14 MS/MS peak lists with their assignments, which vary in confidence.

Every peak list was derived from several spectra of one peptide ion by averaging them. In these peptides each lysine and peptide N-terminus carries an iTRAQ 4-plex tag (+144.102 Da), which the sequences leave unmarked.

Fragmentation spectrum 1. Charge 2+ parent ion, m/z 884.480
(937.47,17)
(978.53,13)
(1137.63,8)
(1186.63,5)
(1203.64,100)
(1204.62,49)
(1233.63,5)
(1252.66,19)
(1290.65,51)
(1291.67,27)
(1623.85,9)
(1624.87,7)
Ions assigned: 978.53 y7, 1203.64 y9, 1290.65 y10, 937.47 b7, 1137.63 b9, 1186.63 y9-NH3, 1233.63 b10-H2O, 1204.62 y9 isotope, 1291.67 y10 isotope
Candidate: GYISPQFVTNPEK
Confidence: fairly high
Competing matches: none found
Organism: Arabidopsis thaliana | Order not fixed by the main ion series: G1-I3, P5-Q6, V8-T9, N10-K13

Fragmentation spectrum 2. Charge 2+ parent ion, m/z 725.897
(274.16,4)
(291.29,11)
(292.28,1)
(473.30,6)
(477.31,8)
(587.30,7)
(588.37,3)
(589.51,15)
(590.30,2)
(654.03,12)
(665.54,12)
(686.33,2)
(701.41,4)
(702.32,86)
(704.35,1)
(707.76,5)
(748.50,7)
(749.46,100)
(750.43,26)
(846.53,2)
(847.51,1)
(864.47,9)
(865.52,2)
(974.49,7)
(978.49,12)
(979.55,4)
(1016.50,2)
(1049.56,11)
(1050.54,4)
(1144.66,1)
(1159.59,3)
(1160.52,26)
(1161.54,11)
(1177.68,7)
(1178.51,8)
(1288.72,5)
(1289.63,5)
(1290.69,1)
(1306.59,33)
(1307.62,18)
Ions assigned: 291.29 y1, 477.31 y3, 749.46 y4, 864.47 y5, 978.49 y6, 1049.56 y7, 1177.68 y8, 589.51 y8^2, 473.30 b3, 587.30 b4, 702.32 b5, 974.49 b6, 1160.52 b8, 846.53 y5-H2O, 1159.59 y8-H2O, 588.37 b4 isotope, 750.43 y4 isotope, 865.52 y5 isotope, 979.55 y6 isotope, 1050.54 y7 isotope, 1161.54 b8 isotope
Candidate: EQANDKGEK
Confidence: high
Competing matches: none found
Organism: Arabidopsis thaliana | Order not fixed by the main ion series: G7-E8

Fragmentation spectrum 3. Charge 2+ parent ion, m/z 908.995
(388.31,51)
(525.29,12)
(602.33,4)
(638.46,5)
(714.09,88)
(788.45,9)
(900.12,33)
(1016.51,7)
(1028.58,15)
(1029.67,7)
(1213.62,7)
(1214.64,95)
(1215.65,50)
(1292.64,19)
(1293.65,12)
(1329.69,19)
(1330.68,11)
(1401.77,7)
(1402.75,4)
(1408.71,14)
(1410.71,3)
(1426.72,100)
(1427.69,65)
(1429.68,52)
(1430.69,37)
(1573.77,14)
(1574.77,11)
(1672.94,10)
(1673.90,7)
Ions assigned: 388.31 y2, 525.29 y3, 638.46 y4, 1028.58 y7, 1214.64 y9, 1329.69 y10, 1426.72 y11, 714.09 y11^2, 1573.77 y12, 1016.51 b8, 1292.64 b10, 1429.68 b11, 1408.71 y11-H2O, 1401.77 a11, 900.12 prec-H2O^2, 1029.67 y7 isotope, 1215.65 y9 isotope, 1293.65 b10 isotope, 1330.68 y10 isotope, 1427.69 y11 isotope, 1430.69 b11 isotope, 1574.77 y12 isotope
Candidate: VFPN[Deamidated]GEVQYLHPK
Confidence: medium
Competing matches: VFPNGEVQ[Deamidated]YLHPK [very low]
These differ only in where the modification sits.

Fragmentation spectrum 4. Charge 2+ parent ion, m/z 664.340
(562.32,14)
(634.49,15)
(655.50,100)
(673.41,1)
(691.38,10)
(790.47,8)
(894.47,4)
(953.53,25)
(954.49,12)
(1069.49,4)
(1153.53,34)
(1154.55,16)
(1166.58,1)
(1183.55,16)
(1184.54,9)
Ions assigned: 562.32 y3, 691.38 y4, 790.47 y5, 953.53 y6, 1153.53 b7, 673.41 y4-H2O, 655.50 prec-H2O^2, 954.49 y6 isotope, 1154.55 b7 isotope
Candidate: DDYVEKDR
Confidence: high
Competing matches: none found
Organism: Arabidopsis thaliana | Order not fixed by the main ion series: D1-D2, K6-D7

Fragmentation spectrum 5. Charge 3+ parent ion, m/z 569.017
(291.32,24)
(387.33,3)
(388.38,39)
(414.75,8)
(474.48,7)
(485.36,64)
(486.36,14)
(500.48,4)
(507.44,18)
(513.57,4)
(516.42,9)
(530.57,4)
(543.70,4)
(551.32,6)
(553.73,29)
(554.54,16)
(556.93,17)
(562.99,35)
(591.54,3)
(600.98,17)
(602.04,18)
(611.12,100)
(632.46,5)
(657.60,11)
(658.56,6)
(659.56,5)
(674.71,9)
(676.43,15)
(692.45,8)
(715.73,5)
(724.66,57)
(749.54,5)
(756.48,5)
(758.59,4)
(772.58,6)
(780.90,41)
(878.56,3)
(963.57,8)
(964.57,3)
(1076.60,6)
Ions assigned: 291.32 y1, 388.38 y2, 485.36 y3, 414.75 y5^2, 507.44 y8^2, 724.66 y12^2, 692.45 b5, 749.54 b6, 611.12 b10^2, 602.04 b10-H2O^2, 562.99 prec-H2O^3, 486.36 y3 isotope
Candidate: LTSVFGGAAKPPK
Confidence: high
Competing matches: none found
Organism: Arabidopsis thaliana | Order not fixed by the main ion series: T2-F5, G7-A8, A9-K10

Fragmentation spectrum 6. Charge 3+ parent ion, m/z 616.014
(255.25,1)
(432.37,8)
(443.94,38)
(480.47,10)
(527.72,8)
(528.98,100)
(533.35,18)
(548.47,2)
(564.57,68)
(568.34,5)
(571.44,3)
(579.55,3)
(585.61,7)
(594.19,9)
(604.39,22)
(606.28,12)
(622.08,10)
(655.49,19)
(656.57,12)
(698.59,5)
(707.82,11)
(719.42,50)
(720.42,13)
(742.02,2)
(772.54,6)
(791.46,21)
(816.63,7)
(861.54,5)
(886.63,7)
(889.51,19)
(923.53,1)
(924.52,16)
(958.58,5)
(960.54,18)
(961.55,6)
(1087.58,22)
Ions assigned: 432.37 y4, 533.35 y5, 604.39 y6, 719.42 y7, 889.51 y9, 960.54 y10, 886.63 b6, 443.94 b6^2, 528.98 b8^2, 564.57 b9^2, 622.08 b10^2, 707.82 b12^2, 698.59 b4-H2O, 720.42 y7 isotope, 961.55 y10 isotope
Candidate: KADIGIAVADATDAAR
Confidence: fairly high
Competing matches: none found
Order not fixed by the main ion series: K1-I6, D13-R16

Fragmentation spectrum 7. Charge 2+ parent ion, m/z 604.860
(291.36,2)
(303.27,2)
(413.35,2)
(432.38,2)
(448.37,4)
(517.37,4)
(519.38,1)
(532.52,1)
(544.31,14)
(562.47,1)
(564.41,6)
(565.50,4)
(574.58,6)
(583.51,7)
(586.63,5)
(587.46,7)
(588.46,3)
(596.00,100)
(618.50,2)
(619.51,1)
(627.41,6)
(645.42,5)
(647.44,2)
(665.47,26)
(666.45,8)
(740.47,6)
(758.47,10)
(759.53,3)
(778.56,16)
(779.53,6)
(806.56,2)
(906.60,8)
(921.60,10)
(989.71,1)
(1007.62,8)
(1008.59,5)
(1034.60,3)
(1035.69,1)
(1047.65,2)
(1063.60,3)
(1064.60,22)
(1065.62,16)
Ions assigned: 564.41 y4, 665.47 y5, 778.56 y6, 906.60 y7, 1007.62 y8, 303.27 b2, 544.31 b4, 645.42 b5, 758.47 b6, 921.60 b7, 1034.60 b8, 647.44 y5-H2O, 413.35 b3-H2O, 627.41 b5-H2O, 740.47 b6-H2O, 596.00 prec-H2O^2, 666.45 y5 isotope, 759.53 b6 isotope, 779.53 y6 isotope, 1008.59 y8 isotope, 1035.69 b8 isotope
Candidate: GTQITLYLR
Confidence: high
Competing matches: none found
Organism: Arabidopsis thaliana | Order not fixed by the main ion series: none

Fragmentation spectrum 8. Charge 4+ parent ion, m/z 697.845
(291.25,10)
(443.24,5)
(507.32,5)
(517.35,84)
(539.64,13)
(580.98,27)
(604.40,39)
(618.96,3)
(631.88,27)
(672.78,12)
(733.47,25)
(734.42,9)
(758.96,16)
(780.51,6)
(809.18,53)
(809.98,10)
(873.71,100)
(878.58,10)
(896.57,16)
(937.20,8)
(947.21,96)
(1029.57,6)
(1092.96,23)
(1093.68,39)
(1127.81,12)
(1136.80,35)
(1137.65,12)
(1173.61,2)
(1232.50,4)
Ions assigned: 291.25 y1, 517.35 y3, 604.40 y4, 733.47 y5, 896.57 y6, 937.20 y13^2, 1093.68 y16^2, 672.78 b11^2, 809.18 b12^2, 873.71 b13^2, 947.21 b14^2, 1092.96 b16^2, 1136.80 b17^2, 878.58 y6-H2O, 1127.81 b17-H2O^2, 580.98 b9^2 or y12-H2O^3, 734.42 y5 isotope
Candidate: MPTEDPTDEALKEFYESPEK
Confidence: fairly high
Competing matches: none found
Organism: Arabidopsis thaliana | Order not fixed by the main ion series: M1-E4, D5-T7, D8-L11, P18-E19

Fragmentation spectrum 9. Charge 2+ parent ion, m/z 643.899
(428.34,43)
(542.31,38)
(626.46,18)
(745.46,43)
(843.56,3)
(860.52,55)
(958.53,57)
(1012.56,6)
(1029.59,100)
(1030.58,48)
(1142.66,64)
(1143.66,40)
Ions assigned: 745.46 y7, 958.53 y9, 1029.59 y10, 428.34 b3, 542.31 b4, 1012.56 y10-NH3, 626.46 y6-H2O or b5-NH3, 1030.58 y10 isotope
Candidate: LAVNTIGSLVR
Confidence: fairly high
Competing matches: none found
Organism: Arabidopsis thaliana | Order not fixed by the main ion series: T5-R11

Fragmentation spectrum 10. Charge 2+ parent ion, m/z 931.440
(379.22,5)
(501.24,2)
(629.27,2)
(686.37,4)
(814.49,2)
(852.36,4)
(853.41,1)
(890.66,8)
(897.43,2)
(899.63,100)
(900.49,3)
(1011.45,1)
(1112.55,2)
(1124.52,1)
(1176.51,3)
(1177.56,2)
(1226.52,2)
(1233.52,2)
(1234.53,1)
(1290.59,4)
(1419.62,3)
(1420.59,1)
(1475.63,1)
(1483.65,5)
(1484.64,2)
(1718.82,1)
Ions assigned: 379.22 y3, 852.36 y8, 1176.51 y12, 1290.59 y14, 501.24 b5, 629.27 b7, 686.37 b8, 897.43 b11, 1124.52 b14, 1483.65 b17, 853.41 y8 isotope, 1177.56 y12 isotope, 1484.64 b17 isotope
Candidate: GGQGGAGGPGGLGGPM[Oxidation]DFGR
Confidence: fairly high
Competing matches: none found
Organism: Arabidopsis thaliana | Order not fixed by the main ion series: G1-G5, P9-G11, P15-D17, F18-R20

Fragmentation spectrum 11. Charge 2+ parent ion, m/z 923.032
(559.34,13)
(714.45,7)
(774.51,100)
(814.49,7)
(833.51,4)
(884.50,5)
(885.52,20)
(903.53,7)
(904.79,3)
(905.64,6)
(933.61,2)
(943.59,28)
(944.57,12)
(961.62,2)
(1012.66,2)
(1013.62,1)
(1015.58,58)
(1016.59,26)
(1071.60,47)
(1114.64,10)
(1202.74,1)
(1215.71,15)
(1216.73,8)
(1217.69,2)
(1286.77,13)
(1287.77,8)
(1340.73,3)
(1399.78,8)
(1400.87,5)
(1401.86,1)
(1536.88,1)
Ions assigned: 774.51 y6, 1015.58 y8, 1114.64 y9, 1215.71 y10, 1286.77 y11, 1399.78 y12, 559.34 b4, 943.59 b8, 1071.60 b9, 1340.73 b12, 884.50 y7-H2O, 885.52 y7-NH3, 714.45 b6-NH3, 1536.88 b14-H2O, 944.57 b8 isotope, 1016.59 y8 isotope, 1216.73 y10 isotope, 1287.77 y11 isotope, 1400.87 y12 isotope
Candidate: VSDIATVLQPGDTLK
Confidence: high
Competing matches: none found
Organism: Arabidopsis thaliana | Order not fixed by the main ion series: V1-D3, P10-D12, T13-K15

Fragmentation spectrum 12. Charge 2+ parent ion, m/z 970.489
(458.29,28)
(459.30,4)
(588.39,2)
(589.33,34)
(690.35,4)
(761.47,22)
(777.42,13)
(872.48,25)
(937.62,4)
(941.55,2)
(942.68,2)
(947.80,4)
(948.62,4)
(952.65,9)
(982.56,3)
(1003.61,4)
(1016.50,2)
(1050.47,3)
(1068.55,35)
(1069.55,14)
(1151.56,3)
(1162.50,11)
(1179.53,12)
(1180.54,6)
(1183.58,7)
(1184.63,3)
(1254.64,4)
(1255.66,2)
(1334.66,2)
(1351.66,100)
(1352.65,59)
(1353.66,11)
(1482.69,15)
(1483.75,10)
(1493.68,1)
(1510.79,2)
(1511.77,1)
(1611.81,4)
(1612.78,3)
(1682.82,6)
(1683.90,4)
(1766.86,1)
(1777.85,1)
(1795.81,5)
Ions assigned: 761.47 y7, 1068.55 y10, 1183.58 y11, 1254.64 y12, 1351.66 y13, 1482.69 y14, 1611.81 y15, 1682.82 y16, 458.29 b3, 589.33 b4, 872.48 b7, 1016.50 b9, 1179.53 b10, 1510.79 b13, 1050.47 y10-H2O, 1334.66 y13-NH3, 941.55 b8-H2O, 1162.50 b10-NH3, 1151.56 a10, 459.30 b3 isotope, 1069.55 y10 isotope, 1180.54 b10 isotope, 1184.63 y11 isotope, 1255.66 y12 isotope, 1352.65 y13 isotope, 1483.75 y14 isotope, 1511.77 b13 isotope, 1612.78 y15 isotope, 1683.90 y16 isotope
Candidate: LAEMPADSGYPAYLAAR
Confidence: high
Competing matches: none found
Organism: Arabidopsis thaliana | Order not fixed by the main ion series: S8-G9, P11-Y13, L14-R17

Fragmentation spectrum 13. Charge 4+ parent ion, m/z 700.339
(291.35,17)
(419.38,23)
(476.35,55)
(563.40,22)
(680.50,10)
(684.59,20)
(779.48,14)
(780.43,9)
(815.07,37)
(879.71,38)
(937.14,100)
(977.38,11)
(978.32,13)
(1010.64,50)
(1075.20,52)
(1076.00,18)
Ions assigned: 291.35 y1, 419.38 y3, 476.35 y4, 563.40 y5, 779.48 y7, 815.07 b13^2, 879.71 b14^2, 937.14 b15^2, 1075.20 b17^2
Candidate: EIETYHNLLEGGQEDFESSGAGK
Confidence: fairly high
Competing matches: none found
Order not fixed by the main ion series: E1-Q13, A21-G22

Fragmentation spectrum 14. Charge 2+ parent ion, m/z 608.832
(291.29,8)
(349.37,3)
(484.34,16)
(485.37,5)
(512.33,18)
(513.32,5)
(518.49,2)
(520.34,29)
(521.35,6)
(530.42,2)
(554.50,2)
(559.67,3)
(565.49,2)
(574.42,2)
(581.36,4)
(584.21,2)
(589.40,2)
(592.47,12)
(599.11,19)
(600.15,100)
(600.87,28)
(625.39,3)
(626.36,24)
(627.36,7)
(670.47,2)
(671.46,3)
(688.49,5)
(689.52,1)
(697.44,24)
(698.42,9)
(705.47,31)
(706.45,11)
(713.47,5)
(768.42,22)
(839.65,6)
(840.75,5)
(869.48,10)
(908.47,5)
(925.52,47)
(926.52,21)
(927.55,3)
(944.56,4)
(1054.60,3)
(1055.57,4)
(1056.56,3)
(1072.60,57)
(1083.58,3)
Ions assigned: 291.29 y1, 520.34 y4, 705.47 y6, 925.52 y8, 349.37 b2, 512.33 b3, 626.36 b4, 697.44 b5, 768.42 b6, 869.48 b7, 926.52 b8, 574.42 y5-NH3, 688.49 y6-NH3, 484.34 a3, 600.15 prec-H2O^2, 513.32 b3 isotope, 521.35 y4 isotope, 627.36 b4 isotope, 689.52 y6-NH3 isotope, 698.42 b5 isotope, 706.45 y6 isotope, 927.55 b8 isotope
Candidate: FGYNAATGK
Confidence: high
Competing matches: none found
Order not fixed by the main ion series: none

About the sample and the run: Species of origin: Arabidopsis thaliana. Fragmentation: CID. The fragment scans are low resolution (about ±0.5 m/z).